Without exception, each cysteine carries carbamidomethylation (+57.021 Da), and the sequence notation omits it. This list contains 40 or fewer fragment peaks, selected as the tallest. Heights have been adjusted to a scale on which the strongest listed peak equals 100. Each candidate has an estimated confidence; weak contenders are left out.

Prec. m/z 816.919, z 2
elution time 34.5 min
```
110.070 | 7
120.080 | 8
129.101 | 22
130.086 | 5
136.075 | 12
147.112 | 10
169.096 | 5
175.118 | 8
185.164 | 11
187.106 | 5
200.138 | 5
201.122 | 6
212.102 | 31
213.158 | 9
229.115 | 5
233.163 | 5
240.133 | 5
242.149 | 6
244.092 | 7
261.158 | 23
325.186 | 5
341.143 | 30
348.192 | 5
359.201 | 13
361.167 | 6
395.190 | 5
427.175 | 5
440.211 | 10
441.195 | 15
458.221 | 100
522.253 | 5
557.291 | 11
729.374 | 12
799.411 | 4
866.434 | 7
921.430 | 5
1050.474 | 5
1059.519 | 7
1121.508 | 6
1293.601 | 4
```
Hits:
* (pyro)-QDLSIQVHPADDLAK: 0.90
PTMs: cyclisation to pyroglutamate on the N-terminus
Formula: C71H113N19O25
Calculated monoisotopic mass: 1631.8155 Da
Matched intensity: 18%
Measured neutral mass: 1631.823 Da
Marked peaks: 147.112: y1; 729.374: y7; 866.434: y8; 427.175: b4; 129.101: y1-H2O; 130.086: y1-NH3; 200.138: y2-H2O; 201.122: y2-NH3; 522.253: b5-H2O; 110.070: imm H

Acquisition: Conditions of this sample: organism: human gut metagenome; material: feces (ex vivo cultured gut microbiota). Proteins were proteolysed with trypsin. Tandem mass spectra were obtained on Orbitrap Exploris 480 by means of HCD fragmentation.